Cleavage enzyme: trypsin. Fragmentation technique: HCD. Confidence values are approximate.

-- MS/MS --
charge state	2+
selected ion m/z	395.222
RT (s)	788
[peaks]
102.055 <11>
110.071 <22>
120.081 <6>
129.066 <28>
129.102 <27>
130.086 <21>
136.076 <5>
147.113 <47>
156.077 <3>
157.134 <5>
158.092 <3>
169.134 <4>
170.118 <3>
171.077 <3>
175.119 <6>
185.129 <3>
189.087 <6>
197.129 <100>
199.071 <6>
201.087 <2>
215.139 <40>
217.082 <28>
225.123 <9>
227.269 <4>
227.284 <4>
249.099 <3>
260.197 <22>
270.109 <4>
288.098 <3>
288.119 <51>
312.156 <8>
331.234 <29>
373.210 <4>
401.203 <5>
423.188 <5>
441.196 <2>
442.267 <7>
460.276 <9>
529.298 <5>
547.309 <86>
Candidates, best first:
1) EISEALK: high, 99%
PTMs: none
Formula: C34H60N8O13
Calculated monoisotopic mass: 788.4280 Da
Bond coverage: 5 of 6
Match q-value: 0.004
Precursor neutral mass: 788.429 Da
Order taken from the database: E1-I2
Annotation:
102.055  a1
129.102  y1-H2O
130.086  y1-NH3
147.113  y1
157.134  int AL-CO
185.129  int AL
189.087  int SE-CO
199.071  int SE-H2O
201.087  int EA
215.139  a2
217.082  int SE
225.123  b2-H2O
260.197  y2
270.109  int SEA-H2O
288.119  int SEA
312.156  b3-H2O
331.234  y3
401.203  int ISEA
441.196  b4-H2O
442.267  y4-H2O
460.276  y4
529.298  y5-H2O
547.309  y5